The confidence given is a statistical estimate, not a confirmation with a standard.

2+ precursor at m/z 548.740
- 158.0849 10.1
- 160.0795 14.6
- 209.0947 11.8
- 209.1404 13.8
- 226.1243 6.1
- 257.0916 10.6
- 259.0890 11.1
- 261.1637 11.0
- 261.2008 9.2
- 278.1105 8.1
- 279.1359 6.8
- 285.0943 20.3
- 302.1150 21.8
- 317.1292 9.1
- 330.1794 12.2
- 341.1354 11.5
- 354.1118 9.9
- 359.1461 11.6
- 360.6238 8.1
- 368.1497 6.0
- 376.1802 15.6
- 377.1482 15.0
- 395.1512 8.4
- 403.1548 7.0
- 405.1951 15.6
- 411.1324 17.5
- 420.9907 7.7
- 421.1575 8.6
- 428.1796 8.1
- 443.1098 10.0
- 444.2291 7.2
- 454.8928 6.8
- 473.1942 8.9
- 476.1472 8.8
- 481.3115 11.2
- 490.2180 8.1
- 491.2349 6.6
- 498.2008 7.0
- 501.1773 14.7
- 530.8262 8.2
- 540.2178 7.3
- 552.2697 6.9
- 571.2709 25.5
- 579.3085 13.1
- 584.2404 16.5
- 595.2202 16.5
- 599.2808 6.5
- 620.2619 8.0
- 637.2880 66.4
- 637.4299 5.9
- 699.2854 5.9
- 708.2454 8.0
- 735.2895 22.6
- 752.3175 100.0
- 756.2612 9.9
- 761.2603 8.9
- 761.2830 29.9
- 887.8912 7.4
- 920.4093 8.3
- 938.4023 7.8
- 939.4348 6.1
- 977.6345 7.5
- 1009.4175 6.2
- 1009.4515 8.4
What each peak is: 376.1802 -> y3 +DNK, 490.2180 -> y4 +N, 637.2880 -> y5 +F, 752.3175 -> y6 +D, 938.4023 -> y7 +W, 1009.4515 -> y8 +A, 473.1942 -> y4-NH3, 620.2619 -> y5-NH3, 735.2895 -> y6-NH3, 368.1497 -> y6-NH3^2, 540.2178 -> precursor-NH3^2
Candidate: SAWDFNDNK 99%
Molecular formula: C48H65N13O17
Explained intensity: 31%
Bonds covered: 6 of 8
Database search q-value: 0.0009
Measured neutral mass: 1095.465 Da
Residues the ladder does not order: D7-K9

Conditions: Species of origin: Mus musculus. The study characterizes the extracellular matrix proteome (matrisome) of mouse liver and kidney scaffolds produced by whole-organ perfusion decellularization. Decellularized liver and kidney scaffolds were analyzed by label-free shotgun proteomics to compare tissue-specific matrisome composition. Enzyme: trypsin. The instrument was impact II.